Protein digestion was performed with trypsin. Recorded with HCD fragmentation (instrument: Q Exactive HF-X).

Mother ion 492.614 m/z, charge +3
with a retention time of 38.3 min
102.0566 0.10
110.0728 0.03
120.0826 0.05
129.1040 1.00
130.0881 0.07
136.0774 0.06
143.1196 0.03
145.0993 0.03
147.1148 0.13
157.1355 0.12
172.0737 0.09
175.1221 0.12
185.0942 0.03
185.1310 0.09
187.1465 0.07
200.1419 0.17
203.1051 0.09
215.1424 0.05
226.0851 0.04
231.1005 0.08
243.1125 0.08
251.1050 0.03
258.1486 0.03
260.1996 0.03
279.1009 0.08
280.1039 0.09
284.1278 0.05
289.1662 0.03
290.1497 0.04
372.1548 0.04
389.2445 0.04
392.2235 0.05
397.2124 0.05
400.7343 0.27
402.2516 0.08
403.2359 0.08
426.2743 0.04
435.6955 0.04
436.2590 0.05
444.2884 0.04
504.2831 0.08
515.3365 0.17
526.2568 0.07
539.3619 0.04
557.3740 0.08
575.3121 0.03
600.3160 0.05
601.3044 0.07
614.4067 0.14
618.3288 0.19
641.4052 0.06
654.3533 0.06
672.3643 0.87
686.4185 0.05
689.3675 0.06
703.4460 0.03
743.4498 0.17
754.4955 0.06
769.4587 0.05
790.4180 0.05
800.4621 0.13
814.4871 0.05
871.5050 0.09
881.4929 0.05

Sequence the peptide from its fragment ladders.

With a charge of 3+, the precursor at m/z 492.614 amounts to 1474.820 Da as a neutral molecule.

y ions in order from the C-terminus, measured from water plus a proton (19.018):
y1 175.1221: +156.1043 = R
y2 290.1497: +115.0276 = D
y3 403.2359: +113.0862 = L/I
y4 504.2831: +101.0472 = T
y5 618.3288: +114.0457 = N
y6 689.3675: +71.0387 = A
y7 790.4180: +101.0505 = T
Beyond the last y ion, up to the whole peptide (MH+): 685.41 = a gap, left open

b series read N-terminus first; origin at a proton (1.007):
b 444.2884: +443.2811 = a gap, left open
b 557.3740: +113.0856 = L/I
b 686.4185: +129.0445 = E

Partial sequence: <443.2811>LETANTLDR. Mass does not tell L from I, so L stands for either.

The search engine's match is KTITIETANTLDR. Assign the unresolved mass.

Gap 443.2811 -> KTIT (443.274)
Total: 1474.799 Da calculated, 1474.820 Da from the precursor.

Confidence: confident
Peak annotations:
y1 175.1221
y2 290.1497
y3 403.2359
y4 504.2831
y5 618.3288
y6 689.3675
y7 790.4180
b4 444.2884
b5 557.3740
b6 686.4185
y5-H2O 600.3160
y5-NH3 601.3044
b4-H2O 426.2743
b5-H2O 539.3619
b7-H2O 769.4587
imm. E 102.0566